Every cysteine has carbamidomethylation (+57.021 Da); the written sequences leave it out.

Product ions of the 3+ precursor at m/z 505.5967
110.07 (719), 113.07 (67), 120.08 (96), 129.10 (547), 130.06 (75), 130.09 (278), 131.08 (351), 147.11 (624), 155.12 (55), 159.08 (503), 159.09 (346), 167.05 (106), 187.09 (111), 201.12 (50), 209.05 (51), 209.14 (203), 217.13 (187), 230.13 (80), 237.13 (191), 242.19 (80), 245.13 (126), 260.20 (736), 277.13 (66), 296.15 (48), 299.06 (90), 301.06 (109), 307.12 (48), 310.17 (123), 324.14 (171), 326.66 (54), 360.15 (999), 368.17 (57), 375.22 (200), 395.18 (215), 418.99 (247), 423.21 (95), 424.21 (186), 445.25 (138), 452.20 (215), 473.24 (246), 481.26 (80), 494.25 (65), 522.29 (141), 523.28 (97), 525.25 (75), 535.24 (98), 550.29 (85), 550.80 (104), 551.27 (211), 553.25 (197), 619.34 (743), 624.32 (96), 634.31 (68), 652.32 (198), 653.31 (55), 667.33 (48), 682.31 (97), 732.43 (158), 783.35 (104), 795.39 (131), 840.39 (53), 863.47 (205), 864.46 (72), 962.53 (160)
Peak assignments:
110.07,imm H
120.08,imm F
129.10,y1-H2O
130.09,y1-NH3
131.08,a2
147.11,y1
159.08,b2
159.09,imm W
209.14,int. HV-CO
217.13,int. PF-CO
237.13,int. HV
242.19,y2-H2O
245.13,int. PF
260.20,y2
277.13,b5++
296.15,int. WH-CO
310.17,y5++
324.14,int. WH
326.66,b6++
360.15,int. PFD
368.17,int. HVM
375.22,y3
395.18,int. AWH
423.21,int. WHV
452.20,int. GAWH
473.24,int. LPFD
481.26,int. HVML
494.25,int. AWHV
522.29,y4
525.25,a5
535.24,b5-H2O
550.29,y9++
550.80,y9++ iso1
553.25,b5
619.34,y5
624.32,a6
634.31,b6-H2O
652.32,b6
732.43,y6
783.35,b7
863.47,y7
962.53,y8
Likeliest peptide: TGAWHVMLPFDLK (very high, 99%)
Calculated mass: 1513.7752 Da | Matched intensity: 82% | Source protein: Uncharacterized protein (NITMOv2_1981, A0A0K2GBS0) | Protein's organism: Nitrospira moscoviensis | Observed mass: 1513.768 Da | Order taken from the database: T1-G2, A3-W4

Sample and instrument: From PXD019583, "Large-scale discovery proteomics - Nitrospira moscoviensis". The sample was obtained from Nitrospira moscoviensis. Experimental condition: run type: fraction series; strain: M-1; genome: NZ_CP011801.1; material: cells; medium: NOB mineral salts medium with nitrite; setting: membrane bioreactor, steady state; extract: soluble protein fraction, high pH reversed-phase fractionated; fraction: high pH fraction 8. Cleaved with trypsin. Which instrument? Q Exactive.